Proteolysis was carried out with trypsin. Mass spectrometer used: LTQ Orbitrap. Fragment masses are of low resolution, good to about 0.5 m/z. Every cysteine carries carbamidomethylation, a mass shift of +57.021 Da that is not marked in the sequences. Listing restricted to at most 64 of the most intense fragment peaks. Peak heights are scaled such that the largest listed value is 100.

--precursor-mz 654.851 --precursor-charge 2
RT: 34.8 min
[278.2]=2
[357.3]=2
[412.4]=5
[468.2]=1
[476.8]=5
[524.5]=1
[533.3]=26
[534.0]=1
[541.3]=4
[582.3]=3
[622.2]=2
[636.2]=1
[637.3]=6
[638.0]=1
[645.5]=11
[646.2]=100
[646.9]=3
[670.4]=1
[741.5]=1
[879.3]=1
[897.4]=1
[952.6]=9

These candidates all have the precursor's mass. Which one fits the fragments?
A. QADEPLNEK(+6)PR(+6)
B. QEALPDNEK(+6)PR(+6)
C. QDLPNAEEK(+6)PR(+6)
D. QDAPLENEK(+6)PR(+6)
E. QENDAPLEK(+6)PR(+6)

Answer: C (QDLPNAEEK(+6)PR(+6)). The b and y ions that match come to 4 for A, 4 for B, 10 for C, 5 for D and 4 for E.

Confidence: secure, 99%
Peak identities:
278.2	y2
357.3	b3
412.4	y3
476.8	y8++
533.3	y9++
541.3	y4
646.2	prec-H2O++
897.4	b8
952.6	y8